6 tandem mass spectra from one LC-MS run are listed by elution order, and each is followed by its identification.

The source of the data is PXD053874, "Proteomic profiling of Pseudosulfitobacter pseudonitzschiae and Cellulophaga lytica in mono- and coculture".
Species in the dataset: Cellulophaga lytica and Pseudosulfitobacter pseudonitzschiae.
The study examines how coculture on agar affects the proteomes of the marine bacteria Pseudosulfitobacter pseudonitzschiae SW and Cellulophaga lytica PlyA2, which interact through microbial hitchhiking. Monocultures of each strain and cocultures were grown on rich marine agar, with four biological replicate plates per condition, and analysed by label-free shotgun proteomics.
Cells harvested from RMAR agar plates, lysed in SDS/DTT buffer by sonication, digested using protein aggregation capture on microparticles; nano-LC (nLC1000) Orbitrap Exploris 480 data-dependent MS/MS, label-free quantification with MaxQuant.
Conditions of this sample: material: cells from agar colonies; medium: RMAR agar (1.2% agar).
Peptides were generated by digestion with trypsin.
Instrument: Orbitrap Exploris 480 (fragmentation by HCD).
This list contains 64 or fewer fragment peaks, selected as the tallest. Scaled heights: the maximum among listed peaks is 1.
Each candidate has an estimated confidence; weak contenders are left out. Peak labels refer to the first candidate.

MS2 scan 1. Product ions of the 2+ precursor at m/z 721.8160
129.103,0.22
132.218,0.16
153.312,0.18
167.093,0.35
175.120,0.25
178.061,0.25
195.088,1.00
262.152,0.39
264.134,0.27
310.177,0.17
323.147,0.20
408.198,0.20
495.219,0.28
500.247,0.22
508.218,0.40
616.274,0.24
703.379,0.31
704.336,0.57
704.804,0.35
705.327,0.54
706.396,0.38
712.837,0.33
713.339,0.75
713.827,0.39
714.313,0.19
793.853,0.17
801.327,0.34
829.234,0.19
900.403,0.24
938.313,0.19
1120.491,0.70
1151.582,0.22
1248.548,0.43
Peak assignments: y1 175.120, y4 500.247, y7 801.327, y8 900.403, y10 1120.491, y11 1248.548, b2 195.088, b3 323.147, a2 167.093
Possible sequences:
* GHQGYVGEDGMHR (99%)
PTMs: none
Calculated monoisotopic mass: 1441.6157 Da
Share of listed intensity explained: 34%
Bonds covered: 6 of 12
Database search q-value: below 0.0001
Protein's organism: Cellulophaga lytica

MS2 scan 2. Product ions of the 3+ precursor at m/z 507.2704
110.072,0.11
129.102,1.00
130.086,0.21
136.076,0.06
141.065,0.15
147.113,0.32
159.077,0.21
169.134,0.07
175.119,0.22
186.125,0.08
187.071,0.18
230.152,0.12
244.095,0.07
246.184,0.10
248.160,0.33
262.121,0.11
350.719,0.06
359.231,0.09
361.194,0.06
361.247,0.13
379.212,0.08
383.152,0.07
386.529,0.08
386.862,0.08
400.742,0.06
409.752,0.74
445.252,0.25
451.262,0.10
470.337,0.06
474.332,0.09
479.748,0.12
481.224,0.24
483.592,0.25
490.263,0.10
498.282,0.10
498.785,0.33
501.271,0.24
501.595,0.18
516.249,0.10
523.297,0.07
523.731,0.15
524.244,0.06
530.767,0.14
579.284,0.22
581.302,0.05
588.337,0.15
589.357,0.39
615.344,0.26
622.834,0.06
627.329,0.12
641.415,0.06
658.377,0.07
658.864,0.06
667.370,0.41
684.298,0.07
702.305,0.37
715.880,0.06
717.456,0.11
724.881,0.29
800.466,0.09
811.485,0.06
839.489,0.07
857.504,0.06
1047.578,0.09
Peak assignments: y1 147.113, y2 248.160, y3 361.247, y4 474.332, y5 589.357, y6 717.456, y6(2+) 359.231, y7(2+) 409.752, y9 1047.578, y10(2+) 588.337, y12(2+) 667.370, y12(3+) 445.252, y13(2+) 724.881, y13(3+) 483.592, b2 187.071, b3 244.095, b7 702.305, y1-H2O 129.102, y1-NH3 130.086, y2-H2O 230.152, y6-NH3(2+) 350.719, y7-H2O(2+) 400.742, y12-H2O(2+) 658.377, y12-NH3(2+) 658.864, y13-H2O(2+) 715.880, b7-H2O 684.298, a2 159.077, parent-H2O(3+) 501.271, parent-NH3(3+) 501.595
Possible sequences:
* ADGTKNDTKDIITK (99%)
PTMs: none
Calculated monoisotopic mass: 1518.7890 Da
Share of listed intensity explained: 63%
Bonds covered: 12 of 13
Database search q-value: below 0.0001
Protein's organism: Cellulophaga lytica

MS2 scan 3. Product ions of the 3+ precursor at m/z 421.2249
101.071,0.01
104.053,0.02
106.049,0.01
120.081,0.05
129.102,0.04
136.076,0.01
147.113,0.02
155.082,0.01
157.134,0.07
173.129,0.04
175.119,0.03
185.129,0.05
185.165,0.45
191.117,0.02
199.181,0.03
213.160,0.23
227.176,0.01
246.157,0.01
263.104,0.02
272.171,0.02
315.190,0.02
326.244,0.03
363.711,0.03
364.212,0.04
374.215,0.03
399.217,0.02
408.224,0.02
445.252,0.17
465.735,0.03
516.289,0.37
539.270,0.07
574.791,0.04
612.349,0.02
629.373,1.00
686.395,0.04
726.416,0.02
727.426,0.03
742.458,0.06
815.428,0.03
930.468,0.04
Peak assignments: y1 175.119, y2 272.171, y5 629.373, y5(2+) 315.190, y6 686.395, y7(2+) 408.224, y8 930.468, y8(2+) 465.735, y9(2+) 539.270, y10(2+) 574.791, b2 185.129, y5-NH3 612.349, y7-H2O(2+) 399.217, a2 157.134, int. FD 263.104, immonium Q 101.071, immonium F 120.081
Possible sequences:
* LAFDEGTQKPR (99%)
PTMs: none
Calculated monoisotopic mass: 1260.6463 Da
Share of listed intensity explained: 48%
Bonds covered: 8 of 10
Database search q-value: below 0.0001
Protein's organism: Cellulophaga lytica
Further peaks fit a co-eluting peptide: VILAAQAR (2+, m/z 421.27): b2 213.160, y2 246.157, b3 326.244, y3 374.215, y4 445.252, y5 516.289, y7 742.458

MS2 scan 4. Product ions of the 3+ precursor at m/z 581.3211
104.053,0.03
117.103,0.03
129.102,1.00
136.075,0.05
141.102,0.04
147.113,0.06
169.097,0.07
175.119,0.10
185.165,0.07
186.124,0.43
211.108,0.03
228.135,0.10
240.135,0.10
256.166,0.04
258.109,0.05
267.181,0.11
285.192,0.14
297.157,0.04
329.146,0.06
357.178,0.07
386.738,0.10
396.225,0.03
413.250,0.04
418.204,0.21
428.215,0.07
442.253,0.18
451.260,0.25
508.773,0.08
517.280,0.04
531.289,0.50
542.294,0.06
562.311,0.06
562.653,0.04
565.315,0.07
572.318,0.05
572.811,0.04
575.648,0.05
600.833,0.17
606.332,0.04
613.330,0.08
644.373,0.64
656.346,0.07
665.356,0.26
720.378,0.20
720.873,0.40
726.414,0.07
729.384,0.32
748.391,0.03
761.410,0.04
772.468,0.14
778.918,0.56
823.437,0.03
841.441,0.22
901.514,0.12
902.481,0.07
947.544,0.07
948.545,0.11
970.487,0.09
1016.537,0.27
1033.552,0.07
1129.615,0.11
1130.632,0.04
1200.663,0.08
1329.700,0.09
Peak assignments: y1 175.119, y3 418.204, y4 531.289, y5 644.373, y6 772.468, y6(2+) 386.738, y7 901.514, y7(2+) 451.260, y8 1016.537, y8(2+) 508.773, y9 1129.615, y9(2+) 565.315, y10 1200.663, y10(2+) 600.833, y11 1329.700, y11(2+) 665.356, y12(2+) 729.384, y13(2+) 778.918, y14(3+) 562.311, b2 186.124, b3 285.192, b4 413.250, b5 542.294, b6 613.330, b7 726.414, b8 841.441, b9 970.487, b11(2+) 606.332, y7-H2O(2+) 442.253, y11-H2O(2+) 656.346, y12-H2O(2+) 720.378, y12-NH3(2+) 720.873, b2-NH3 169.097, b3-H2O 267.181, b4-NH3 396.225, b8-H2O 823.437, parent-NH3(3+) 575.648, int. VQ 228.135, int. QE 258.109, int. QEA 329.146, int. VQE 357.178, int. VQEA 428.215
Possible sequences:
* GKVQEAIDEKLLNER (99%)
PTMs: none
Calculated monoisotopic mass: 1740.9370 Da
Share of listed intensity explained: 76%
Bonds covered: 13 of 14
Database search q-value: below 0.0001
Protein's organism: Cellulophaga lytica

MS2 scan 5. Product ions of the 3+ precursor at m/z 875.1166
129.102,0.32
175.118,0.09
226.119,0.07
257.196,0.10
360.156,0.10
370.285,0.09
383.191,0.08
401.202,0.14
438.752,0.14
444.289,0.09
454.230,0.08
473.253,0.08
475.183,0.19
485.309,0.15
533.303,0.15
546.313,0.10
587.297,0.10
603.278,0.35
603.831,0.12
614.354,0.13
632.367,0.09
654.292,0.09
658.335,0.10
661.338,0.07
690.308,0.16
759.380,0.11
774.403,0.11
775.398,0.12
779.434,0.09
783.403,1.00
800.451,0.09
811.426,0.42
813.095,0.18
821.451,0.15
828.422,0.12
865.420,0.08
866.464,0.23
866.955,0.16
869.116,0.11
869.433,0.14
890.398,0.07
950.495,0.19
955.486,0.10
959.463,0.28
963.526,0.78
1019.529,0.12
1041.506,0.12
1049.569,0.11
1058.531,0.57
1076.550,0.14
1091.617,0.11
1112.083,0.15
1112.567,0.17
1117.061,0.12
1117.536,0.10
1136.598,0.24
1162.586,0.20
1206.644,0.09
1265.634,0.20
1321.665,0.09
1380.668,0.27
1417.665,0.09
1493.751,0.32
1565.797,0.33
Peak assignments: y1 175.118, y5 533.303, y6 632.367, y7 779.434, y8(2+) 438.752, y9 963.526, y10 1091.617, y10(2+) 546.313, y11 1206.644, y11(2+) 603.831, y12 1321.665, y12(2+) 661.338, y14 1565.797, y14(2+) 783.403, y17(2+) 955.486, y18(2+) 1019.529, y19(2+) 1076.550, y20(2+) 1112.083, y21(2+) 1162.586, y21(3+) 775.398, y22(3+) 813.095, b4 401.202, b8 828.422, b9 959.463, b10 1058.531, b13 1417.665, y6-H2O 614.354, y9-H2O(2+) 473.253, y14-H2O(2+) 774.403, b4-H2O 383.191, b5-H2O 454.230, b10-NH3 1041.506, b16-H2O(2+) 865.420, parent-H2O(3+) 869.116, parent-NH3(3+) 869.433, int. PFD 360.156, int. PFDD 475.183, int. PFDDK 603.278, int. PFDDKS 690.308
Possible sequences:
* ADITANKNMVPFDDKSPFVTSGIR (99%)
PTMs: none
Calculated monoisotopic mass: 2622.3112 Da
Share of listed intensity explained: 64%
Bonds covered: 18 of 23
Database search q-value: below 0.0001
Protein's organism: Cellulophaga lytica

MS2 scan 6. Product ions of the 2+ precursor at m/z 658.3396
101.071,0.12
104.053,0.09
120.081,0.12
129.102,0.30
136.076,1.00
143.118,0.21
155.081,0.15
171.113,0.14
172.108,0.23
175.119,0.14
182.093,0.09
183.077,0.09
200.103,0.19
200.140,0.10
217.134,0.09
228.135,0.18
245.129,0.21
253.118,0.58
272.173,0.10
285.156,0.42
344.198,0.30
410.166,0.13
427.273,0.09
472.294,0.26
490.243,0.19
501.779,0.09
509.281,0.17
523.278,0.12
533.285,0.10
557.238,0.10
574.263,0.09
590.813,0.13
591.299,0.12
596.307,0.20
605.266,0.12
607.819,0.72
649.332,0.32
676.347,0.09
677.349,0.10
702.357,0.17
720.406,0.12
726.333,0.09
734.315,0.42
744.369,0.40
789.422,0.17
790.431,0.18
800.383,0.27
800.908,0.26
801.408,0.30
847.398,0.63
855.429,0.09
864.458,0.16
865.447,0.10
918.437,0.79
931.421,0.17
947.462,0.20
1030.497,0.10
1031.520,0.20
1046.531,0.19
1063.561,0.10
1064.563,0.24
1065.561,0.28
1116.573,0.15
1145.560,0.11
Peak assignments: y1 175.119, y2 272.173, y4 490.243, y5 605.266, y6 734.315, y7 847.398, y8 918.437, y9 1031.520, y10 1145.560, b2 171.113, b3 285.156, a2 143.118, parent-H2O(2+) 649.332, immonium M 104.053
Possible sequences:
* GINLAIEDMSPR (99%)
PTMs: none
Calculated monoisotopic mass: 1314.6602 Da
Share of listed intensity explained: 28%
Bonds covered: 9 of 11
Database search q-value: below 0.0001
Protein's organism: Cellulophaga lytica